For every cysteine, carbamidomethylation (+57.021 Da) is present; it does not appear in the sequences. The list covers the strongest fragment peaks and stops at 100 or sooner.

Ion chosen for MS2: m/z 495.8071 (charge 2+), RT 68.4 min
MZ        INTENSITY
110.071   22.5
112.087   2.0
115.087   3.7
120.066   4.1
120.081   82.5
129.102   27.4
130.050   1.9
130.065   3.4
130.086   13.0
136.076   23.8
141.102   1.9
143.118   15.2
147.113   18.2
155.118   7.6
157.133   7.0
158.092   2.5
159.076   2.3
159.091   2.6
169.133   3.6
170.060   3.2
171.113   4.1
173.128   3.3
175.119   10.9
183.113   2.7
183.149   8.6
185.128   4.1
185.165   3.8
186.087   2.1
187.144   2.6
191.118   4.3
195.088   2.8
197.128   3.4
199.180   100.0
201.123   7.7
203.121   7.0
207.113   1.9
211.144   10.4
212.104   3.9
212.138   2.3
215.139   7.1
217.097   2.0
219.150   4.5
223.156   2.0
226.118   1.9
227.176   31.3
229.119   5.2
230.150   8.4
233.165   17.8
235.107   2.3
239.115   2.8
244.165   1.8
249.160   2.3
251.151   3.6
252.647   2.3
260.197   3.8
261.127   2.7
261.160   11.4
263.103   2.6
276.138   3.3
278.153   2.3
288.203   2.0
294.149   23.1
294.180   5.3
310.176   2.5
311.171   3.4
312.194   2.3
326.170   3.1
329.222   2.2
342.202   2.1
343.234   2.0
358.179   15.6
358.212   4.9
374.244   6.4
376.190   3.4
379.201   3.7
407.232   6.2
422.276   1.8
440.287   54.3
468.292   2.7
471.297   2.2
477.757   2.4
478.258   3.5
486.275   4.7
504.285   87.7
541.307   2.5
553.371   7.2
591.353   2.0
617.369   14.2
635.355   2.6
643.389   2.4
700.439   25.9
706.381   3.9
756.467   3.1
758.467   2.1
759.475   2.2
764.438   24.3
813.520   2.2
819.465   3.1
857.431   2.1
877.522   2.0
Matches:
#1 LIFLPLM(ox)K (confidence 99%)
PTMs: oxidation on M7
Elemental formula: C49H83N9O10S
Theoretical neutral mass: 989.5984 Da
Precursor error: +1.3 ppm
Bond coverage: 7 of 7
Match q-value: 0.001
Order taken from the database: none
Assignments:
m/z 147.113: y1
m/z 294.149: y2
m/z 407.232: y3
m/z 504.285: y4
m/z 252.647: y4++
m/z 617.369: y5
m/z 764.438: y6
m/z 877.522: y7
m/z 227.176: b2
m/z 374.244: b3
m/z 129.102: y1-H2O
m/z 130.086: y1-NH3
m/z 230.150: y2-CH4SO
m/z 276.138: y2-H2O
m/z 343.234: y3-CH4SO
m/z 440.287: y4-CH4SO
m/z 486.275: y4-H2O
m/z 553.371: y5-CH4SO
m/z 700.439: y6-CH4SO
m/z 813.520: y7-CH4SO
m/z 199.180: a2
m/z 183.149: internal LP-CO
m/z 211.144: internal LP
m/z 233.165: internal IF-CO
m/z 261.127: internal LM(ox)
m/z 261.160: internal IF
m/z 358.179: internal PLM(ox)
m/z 358.212: internal FLP
m/z 471.297: internal IFLP
m/z 120.081: imm(F)

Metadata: Proteolysis was carried out with trypsin. Acquired on Orbitrap Exploris 480 with HCD.